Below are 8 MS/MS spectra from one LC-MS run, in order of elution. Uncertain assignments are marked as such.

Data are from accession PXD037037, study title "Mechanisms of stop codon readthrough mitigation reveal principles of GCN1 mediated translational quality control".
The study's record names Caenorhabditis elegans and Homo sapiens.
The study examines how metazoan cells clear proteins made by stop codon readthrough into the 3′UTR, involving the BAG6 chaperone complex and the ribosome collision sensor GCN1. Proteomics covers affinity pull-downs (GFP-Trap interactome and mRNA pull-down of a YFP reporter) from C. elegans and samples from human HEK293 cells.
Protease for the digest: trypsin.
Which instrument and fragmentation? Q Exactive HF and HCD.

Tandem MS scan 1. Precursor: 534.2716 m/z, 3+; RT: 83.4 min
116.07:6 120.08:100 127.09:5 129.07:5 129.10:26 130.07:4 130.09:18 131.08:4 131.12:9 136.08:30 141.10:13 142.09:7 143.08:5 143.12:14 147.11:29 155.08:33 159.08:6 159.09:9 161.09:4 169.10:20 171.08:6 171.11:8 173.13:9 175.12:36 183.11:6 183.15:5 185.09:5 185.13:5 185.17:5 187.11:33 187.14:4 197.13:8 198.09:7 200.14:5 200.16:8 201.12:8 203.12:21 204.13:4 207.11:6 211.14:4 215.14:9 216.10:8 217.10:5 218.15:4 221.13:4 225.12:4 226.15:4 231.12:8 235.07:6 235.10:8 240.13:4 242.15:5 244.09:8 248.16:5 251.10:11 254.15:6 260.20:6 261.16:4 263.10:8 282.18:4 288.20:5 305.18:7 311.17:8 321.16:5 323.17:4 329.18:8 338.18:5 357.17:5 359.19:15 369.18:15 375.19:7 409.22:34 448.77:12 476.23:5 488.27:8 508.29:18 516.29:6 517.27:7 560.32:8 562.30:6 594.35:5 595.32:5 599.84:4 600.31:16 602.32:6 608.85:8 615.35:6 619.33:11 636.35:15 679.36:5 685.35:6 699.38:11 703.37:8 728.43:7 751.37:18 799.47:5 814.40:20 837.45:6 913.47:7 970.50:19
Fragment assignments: immonium F at 120.08 | immonium Y at 136.08 | a2 at 161.09 | b2-H2O at 171.08 | y1 at 175.12 | INT-H2O internal at 311.17 | y2-NH3 at 321.16 | INT internal at 329.18 | y2 at 338.18 | b3-H2O at 357.17 | b3 at 375.19 | y3 at 409.22 | b4 at 488.27 | y4 at 508.29 | b5 at 602.32 | y5-NH3 at 619.33 | y5 at 636.35 | b6-H2O at 685.35 | b6 at 703.37 | y6 at 751.37
Candidate peptides:
1. STK[Carboxymethyl]INTFDQVAYR (75%)

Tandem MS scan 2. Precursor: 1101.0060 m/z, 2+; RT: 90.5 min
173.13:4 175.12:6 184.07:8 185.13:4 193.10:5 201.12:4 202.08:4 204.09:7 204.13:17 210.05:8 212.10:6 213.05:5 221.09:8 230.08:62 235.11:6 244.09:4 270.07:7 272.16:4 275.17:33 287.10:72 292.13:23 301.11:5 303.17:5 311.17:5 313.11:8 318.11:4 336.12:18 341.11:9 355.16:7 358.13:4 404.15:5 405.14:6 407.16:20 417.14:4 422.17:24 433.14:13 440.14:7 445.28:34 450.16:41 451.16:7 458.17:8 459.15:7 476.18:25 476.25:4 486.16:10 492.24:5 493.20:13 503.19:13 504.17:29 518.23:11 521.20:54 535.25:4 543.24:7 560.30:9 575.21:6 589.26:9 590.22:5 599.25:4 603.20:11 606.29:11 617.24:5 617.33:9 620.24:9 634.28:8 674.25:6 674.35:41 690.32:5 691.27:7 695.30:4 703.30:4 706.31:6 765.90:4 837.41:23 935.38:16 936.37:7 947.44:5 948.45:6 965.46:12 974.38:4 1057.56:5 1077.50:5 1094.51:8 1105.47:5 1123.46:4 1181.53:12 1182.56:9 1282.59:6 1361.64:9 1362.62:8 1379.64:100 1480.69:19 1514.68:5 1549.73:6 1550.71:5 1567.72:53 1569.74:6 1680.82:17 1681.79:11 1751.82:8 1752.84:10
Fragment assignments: IS-CO internal at 173.13 | AI internal at 185.13 | GY-CO internal at 193.10 | IS internal at 201.12 | a2 at 202.08 | y2 at 204.13 | b2-NH3 at 213.05 | GY internal at 221.09 | b2 at 230.08 | YA internal at 235.11 | b3-NH3 at 270.07 | y3 at 275.17 | b3 at 287.10 | QY internal at 292.13 | N[Deamidated]GY internal at 336.12 | N[Deamidated]GYA internal at 407.16 | a4 at 422.17 | b4-NH3 at 433.14 | y5 at 445.28 | b4 at 450.16 | a5 at 493.20 | b5-H2O at 503.19 | b5-NH3 at 504.17 | b5 at 521.20 | PTSEQ internal at 543.24 | y6 at 560.30 | a6 at 606.29 | y7 at 617.33 | b6 at 634.28 | y8 at 674.35 | y14^2+ at 690.32 | b7-H2O at 703.30 | PTSEQY internal at 706.31 | y9 at 837.41 | y10-NH3 at 948.45 | y10 at 965.46 | y11-NH3 at 1077.50 | y11 at 1094.51 | y12 at 1181.53 | y13 at 1282.59 | y14-H2O at 1361.64 | y14-NH3 at 1362.62 | y14 at 1379.64 | y15 at 1480.69 | y16-H2O at 1549.73 | y16-NH3 at 1550.71 | y16 at 1567.72 | y17 at 1680.82
Candidate peptides:
1. NN[Deamidated]GYAISTPTSEQYGGDGIAGK (95%)
Calculated mass: 2199.9920 Da | Explained intensity: 72% | Backbone bonds with an ion: 18 of 21 | Order not shown by the fragments: N1-N2, G18-I19, G21-K22

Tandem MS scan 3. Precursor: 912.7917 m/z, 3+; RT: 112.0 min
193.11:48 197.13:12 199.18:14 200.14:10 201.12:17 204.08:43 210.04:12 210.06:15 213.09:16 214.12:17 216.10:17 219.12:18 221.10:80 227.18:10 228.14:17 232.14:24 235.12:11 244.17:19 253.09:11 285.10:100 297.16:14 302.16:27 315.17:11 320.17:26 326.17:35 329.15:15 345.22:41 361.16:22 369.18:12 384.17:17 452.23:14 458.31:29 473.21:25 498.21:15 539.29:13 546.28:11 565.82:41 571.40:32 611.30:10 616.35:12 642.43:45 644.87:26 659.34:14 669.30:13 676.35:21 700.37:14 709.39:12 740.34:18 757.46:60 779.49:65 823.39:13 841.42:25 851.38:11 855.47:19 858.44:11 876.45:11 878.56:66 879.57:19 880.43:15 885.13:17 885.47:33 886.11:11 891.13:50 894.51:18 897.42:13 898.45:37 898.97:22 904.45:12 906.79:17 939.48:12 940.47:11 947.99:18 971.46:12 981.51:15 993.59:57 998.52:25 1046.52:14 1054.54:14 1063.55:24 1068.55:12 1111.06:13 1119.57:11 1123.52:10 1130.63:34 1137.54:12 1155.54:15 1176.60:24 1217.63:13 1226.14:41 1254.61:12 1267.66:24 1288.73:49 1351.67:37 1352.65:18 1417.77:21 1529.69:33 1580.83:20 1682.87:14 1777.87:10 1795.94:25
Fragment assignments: LI-CO internal at 199.18 | NL-CO internal at 200.14 | TV internal at 201.12 | VN internal at 214.12 | NT internal at 216.10 | b2-CH4SO at 221.10 | LI internal at 227.18 | NL internal at 228.14 | y2 at 232.14 | HD internal at 253.09 | b2 at 285.10 | TVN-H2O internal at 297.16 | TVN internal at 315.17 | b3-CH4SO at 320.17 | y3 at 345.22 | M[Oxidation]VN internal at 361.16 | b3 at 384.17 | y4 at 458.31 | b4 at 498.21 | y10^2+ at 565.82 | y5 at 571.40 | b5 at 611.30 | y11^2+ at 616.35 | y6 at 642.43 | y12^2+ at 644.87 | b6-CH4SO at 676.35 | y13-H2O^2+ at 700.37 | y13^2+ at 709.39 | b6 at 740.34 | y7 at 779.49 | b7-H2O at 823.39 | b8-CH4SO at 876.45 | y8 at 878.56 | precursor-CH4SO^3+ at 891.13 | y16^2+ at 898.45 | precursor-NH3^3+ at 906.79 | y17-NH3^2+ at 939.48 | b8 at 940.47 | y17^2+ at 947.99 | y9 at 993.59 | y18^2+ at 998.52 | y19-NH3^2+ at 1054.54 | y20-NH3^2+ at 1111.06 | y20^2+ at 1119.57 | y10 at 1130.63 | b10-H2O at 1137.54 | b10 at 1155.54 | y21^2+ at 1176.60 | y22-NH3^2+ at 1217.63 | y22^2+ at 1226.14 | b11-CH4SO at 1254.61 | y12 at 1288.73 | y13 at 1417.77 | y14 at 1580.83 | y16-H2O at 1777.87 | y16 at 1795.94
Candidate peptides:
1. HM[Oxidation]VNLETVNTYEGTHDVHALILGR with an M+1 precursor (95%)
2. H[Oxidation]MVNLETVNTYEGTHDVHALILGR with an M+1 precursor (5%)
Calculated mass: 2734.3497 Da | Explained intensity: 62% | Backbone bonds with an ion: 20 of 23 | Order not shown by the fragments: H1-M2, N9-T10, G23-R24

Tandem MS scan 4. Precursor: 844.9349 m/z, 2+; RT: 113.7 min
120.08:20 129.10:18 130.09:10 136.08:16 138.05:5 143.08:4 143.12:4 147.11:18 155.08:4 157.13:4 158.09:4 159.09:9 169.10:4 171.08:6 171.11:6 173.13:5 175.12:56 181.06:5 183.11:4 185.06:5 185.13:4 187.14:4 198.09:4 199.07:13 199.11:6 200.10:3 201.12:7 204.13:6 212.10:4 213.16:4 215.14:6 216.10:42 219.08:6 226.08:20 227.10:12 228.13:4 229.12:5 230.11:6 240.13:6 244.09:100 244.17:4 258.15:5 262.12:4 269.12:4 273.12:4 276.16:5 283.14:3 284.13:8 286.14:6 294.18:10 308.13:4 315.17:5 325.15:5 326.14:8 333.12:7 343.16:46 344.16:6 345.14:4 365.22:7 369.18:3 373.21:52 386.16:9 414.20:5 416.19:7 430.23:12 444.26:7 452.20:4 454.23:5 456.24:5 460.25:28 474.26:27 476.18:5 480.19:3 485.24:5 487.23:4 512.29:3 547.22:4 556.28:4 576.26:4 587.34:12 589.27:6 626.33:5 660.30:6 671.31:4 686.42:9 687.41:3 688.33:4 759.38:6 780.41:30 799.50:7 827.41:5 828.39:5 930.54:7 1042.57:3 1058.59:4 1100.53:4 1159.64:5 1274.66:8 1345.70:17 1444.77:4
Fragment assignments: y1-H2O at 129.10 | y1-NH3 at 130.09 | VA-CO internal at 143.12 | y1 at 147.11 | VA internal at 171.11 | LT-CO internal at 187.14 | TP internal at 199.11 | EV-CO internal at 201.12 | TQ-H2O internal at 212.10 | LV internal at 213.16 | LT internal at 215.14 | a2 at 216.10 | b2-H2O at 226.08 | PE internal at 227.10 | EV internal at 229.12 | TQ internal at 230.11 | b2 at 244.09 | y2-H2O at 258.15 | y2 at 276.16 | VAD internal at 286.14 | a3 at 315.17 | b3-H2O at 325.15 | b3-NH3 at 326.14 | b3 at 343.16 | DTQ internal at 345.14 | y3 at 373.21 | b4 at 414.20 | y4-H2O at 456.24 | y4 at 474.26 | DTQM internal at 476.18 | y5 at 587.34 | y6 at 686.42 | y7 at 799.50 | y8 at 930.54 | y9 at 1058.59 | y10 at 1159.64 | y11 at 1274.66 | y12 at 1345.70 | y13 at 1444.77
Candidate peptides:
1. NEVADTQMLVLTPEK with an M+1 precursor (99%)
Calculated mass: 1686.8498 Da | Explained intensity: 54% | Backbone bonds with an ion: 13 of 14 | Order not shown by the fragments: N1-E2

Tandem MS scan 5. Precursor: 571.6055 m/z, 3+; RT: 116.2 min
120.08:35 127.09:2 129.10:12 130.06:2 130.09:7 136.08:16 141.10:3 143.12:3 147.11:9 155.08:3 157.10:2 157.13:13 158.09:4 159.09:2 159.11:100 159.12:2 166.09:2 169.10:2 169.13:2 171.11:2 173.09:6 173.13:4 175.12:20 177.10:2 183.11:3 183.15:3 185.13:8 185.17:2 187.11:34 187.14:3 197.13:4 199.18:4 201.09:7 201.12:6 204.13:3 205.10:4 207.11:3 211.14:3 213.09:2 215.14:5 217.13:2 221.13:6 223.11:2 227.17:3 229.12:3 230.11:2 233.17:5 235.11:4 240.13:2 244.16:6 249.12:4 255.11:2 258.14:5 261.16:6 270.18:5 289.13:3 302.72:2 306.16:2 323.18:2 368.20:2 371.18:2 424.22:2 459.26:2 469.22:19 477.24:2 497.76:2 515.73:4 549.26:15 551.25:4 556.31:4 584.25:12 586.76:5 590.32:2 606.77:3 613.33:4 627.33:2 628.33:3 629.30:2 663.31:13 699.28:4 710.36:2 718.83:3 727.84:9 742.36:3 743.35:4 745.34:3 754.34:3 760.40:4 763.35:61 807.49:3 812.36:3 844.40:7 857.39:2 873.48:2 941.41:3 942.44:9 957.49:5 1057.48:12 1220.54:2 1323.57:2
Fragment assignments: immonium Y at 136.08 | VA-CO internal at 143.12 | y1-NH3 at 158.09 | a2 at 159.11 | b2-H2O at 169.10 | VA internal at 171.11 | AE-CO internal at 173.09 | y1 at 175.12 | b2 at 187.11 | AE internal at 201.09 | LD-CO internal at 201.12 | LD internal at 229.12 | b3-H2O at 240.13 | b3 at 258.14 | y2-NH3 at 289.13 | y2 at 306.16 | y3 at 469.22 | y8^2+ at 549.26 | y4 at 584.25 | y9^2+ at 606.77 | y10^2+ at 663.31 | y5 at 699.28 | y11-H2O^2+ at 718.83 | y11^2+ at 727.84 | y12-H2O^2+ at 754.34 | y12^2+ at 763.35 | y6 at 812.36 | y7 at 941.41
Candidate peptides:
1. SVAELDRELDDYMR with an M+1 precursor (99%)
Calculated mass: 1710.7883 Da | Explained intensity: 55% | Backbone bonds with an ion: 12 of 13 | Order not shown by the fragments: S1-V2

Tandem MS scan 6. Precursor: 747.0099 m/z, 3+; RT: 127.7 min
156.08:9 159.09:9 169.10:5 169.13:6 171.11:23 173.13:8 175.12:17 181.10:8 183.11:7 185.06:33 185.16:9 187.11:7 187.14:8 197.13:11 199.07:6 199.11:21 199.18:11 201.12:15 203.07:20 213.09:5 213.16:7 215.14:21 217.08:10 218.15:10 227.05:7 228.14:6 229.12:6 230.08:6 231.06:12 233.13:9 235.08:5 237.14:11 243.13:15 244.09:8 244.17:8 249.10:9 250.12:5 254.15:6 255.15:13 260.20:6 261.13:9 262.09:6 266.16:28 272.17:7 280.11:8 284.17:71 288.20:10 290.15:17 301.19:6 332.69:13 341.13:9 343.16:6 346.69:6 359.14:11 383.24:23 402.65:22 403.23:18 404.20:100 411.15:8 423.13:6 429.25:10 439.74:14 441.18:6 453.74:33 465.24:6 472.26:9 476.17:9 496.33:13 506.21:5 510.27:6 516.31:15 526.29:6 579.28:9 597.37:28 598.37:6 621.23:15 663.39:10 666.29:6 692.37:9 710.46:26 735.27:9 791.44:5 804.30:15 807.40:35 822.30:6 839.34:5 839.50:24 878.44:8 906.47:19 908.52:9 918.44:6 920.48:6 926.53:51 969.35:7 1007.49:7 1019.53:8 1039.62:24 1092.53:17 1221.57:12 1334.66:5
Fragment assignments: a2 at 203.07 | b2 at 231.06 | y2-H2O at 266.16 | y2 at 284.17 | PTC[Carbamidomethyl]-H2O internal at 341.13 | PTC[Carbamidomethyl] internal at 359.14 | y3 at 383.24 | b4-H2O at 411.15 | C[Carbamidomethyl]FD internal at 423.13 | y4 at 496.33 | y5 at 597.37 | PTC[Carbamidomethyl]FD internal at 621.23 | y6 at 710.46 | PTC[Carbamidomethyl]FDN internal at 735.27 | y7 at 839.50 | y8-H2O at 908.52 | y8 at 926.53 | y9 at 1039.62
Candidate peptides:
1. DDPTC[Carbamidomethyl]FDNSM[Oxidation]LSELTLVHK with an M+1 precursor (95%)
Calculated mass: 2236.9980 Da | Explained intensity: 29% | Backbone bonds with an ion: 9 of 18 | Order not shown by the fragments: P3-M10, H18-K19

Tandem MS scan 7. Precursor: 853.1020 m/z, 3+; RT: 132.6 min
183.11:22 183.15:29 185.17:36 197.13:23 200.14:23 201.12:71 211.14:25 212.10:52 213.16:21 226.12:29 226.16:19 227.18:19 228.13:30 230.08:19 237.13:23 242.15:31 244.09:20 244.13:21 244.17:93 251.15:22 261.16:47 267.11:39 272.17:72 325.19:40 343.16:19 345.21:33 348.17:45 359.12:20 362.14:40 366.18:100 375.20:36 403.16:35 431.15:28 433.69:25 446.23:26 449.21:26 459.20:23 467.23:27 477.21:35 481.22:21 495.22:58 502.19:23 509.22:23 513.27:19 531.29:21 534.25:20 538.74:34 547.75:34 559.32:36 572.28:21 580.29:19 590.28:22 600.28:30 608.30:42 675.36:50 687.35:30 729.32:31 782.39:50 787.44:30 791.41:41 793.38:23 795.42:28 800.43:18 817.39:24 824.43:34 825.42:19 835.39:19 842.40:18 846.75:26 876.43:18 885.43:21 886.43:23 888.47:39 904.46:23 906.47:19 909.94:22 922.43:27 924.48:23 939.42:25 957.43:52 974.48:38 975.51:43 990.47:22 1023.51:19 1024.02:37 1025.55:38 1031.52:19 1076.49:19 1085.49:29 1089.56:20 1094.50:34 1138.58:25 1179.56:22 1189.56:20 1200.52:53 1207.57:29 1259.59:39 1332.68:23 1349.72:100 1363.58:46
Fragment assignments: a2 at 201.12 | y2-NH3 at 244.13 | y2 at 261.16 | LPN internal at 325.19 | b6^2+ at 348.17 | b3 at 366.18 | y3 at 375.20 | y4 at 446.23 | a4 at 467.23 | b4-H2O at 477.21 | b4 at 495.22 | y9^2+ at 513.27 | b9-H2O^2+ at 538.74 | b9^2+ at 547.75 | y5 at 559.32 | b5-H2O at 590.28 | b5 at 608.30 | y12^2+ at 675.36 | y7 at 787.44 | y14^2+ at 800.43 | b7 at 842.40 | b15-H2O^2+ at 876.43 | b15^2+ at 885.43 | y8 at 888.47 | b8-H2O at 939.42 | b8 at 957.43 | b17-H2O^2+ at 990.47 | y9 at 1025.55 | b9-H2O at 1076.49 | b9 at 1094.50 | b10-H2O at 1189.56 | b10 at 1207.57 | y12-NH3 at 1332.68 | y12 at 1349.72
Candidate peptides:
1. EVHELSFDHLPNLHTLDLANNK with an M+1 precursor (99%)
Calculated mass: 2555.2769 Da | Explained intensity: 39% | Backbone bonds with an ion: 15 of 21 | Order not shown by the fragments: E1-H3, P11-L13, L16-D17, N21-K22

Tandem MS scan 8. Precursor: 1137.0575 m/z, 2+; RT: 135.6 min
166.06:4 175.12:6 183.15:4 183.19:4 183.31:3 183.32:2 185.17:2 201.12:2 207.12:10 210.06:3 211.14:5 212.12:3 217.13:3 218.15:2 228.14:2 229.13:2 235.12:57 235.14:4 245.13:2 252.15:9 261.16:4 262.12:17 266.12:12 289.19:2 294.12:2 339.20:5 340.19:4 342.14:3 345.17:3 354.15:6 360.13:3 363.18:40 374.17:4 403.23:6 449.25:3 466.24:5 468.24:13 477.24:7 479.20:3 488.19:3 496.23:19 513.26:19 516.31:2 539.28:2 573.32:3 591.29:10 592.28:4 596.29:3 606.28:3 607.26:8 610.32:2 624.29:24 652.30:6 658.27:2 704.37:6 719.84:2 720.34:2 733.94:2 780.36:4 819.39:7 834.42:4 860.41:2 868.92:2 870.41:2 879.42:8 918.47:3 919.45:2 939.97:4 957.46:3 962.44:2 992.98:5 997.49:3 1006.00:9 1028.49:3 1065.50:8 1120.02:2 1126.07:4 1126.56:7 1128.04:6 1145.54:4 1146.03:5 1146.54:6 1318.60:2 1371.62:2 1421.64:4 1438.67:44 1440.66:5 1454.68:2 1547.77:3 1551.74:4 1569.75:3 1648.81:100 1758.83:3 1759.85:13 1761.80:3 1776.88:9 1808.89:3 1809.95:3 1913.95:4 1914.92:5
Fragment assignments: y1 at 175.12 | PI-CO internal at 183.15 | PH-CO internal at 207.12 | PI internal at 211.14 | PF-CO internal at 217.13 | VQ internal at 228.14 | PH internal at 235.12 | PF internal at 245.13 | b2 at 262.12 | HQ internal at 266.12 | QPI internal at 339.20 | b3-NH3 at 342.14 | PHQ internal at 363.18 | PFE internal at 374.17 | y3 at 466.24 | a4 at 468.24 | b4-NH3 at 479.20 | b4 at 496.23 | PHQPI internal at 573.32 | a5 at 596.29 | b5-H2O at 606.28 | b5-NH3 at 607.26 | b5 at 624.29 | y5 at 652.30 | y11^2+ at 719.84 | y11^2+ isotope at 720.34 | y6 at 780.36 | b7 at 834.42 | y7 at 879.42 | y15^2+ at 957.46 | y16-NH3^2+ at 997.49 | y16^2+ at 1006.00 | y8 at 1065.50 | precursor-NH3^2+ at 1128.04 | y11-NH3 at 1421.64 | y11 at 1438.67 | y12 at 1551.74 | y13 at 1648.81 | y14-H2O at 1758.83 | y14-NH3 at 1759.85 | y14 at 1776.88 | y15 at 1913.95
Candidate peptides:
1. FNPHQPIPFEWVQGEQYR with an M+1 precursor (99%)
Calculated mass: 2271.0861 Da | Explained intensity: 68% | Backbone bonds with an ion: 12 of 17 | Order not shown by the fragments: F1-N2, P8-E10, G14-E15, Q16-Y17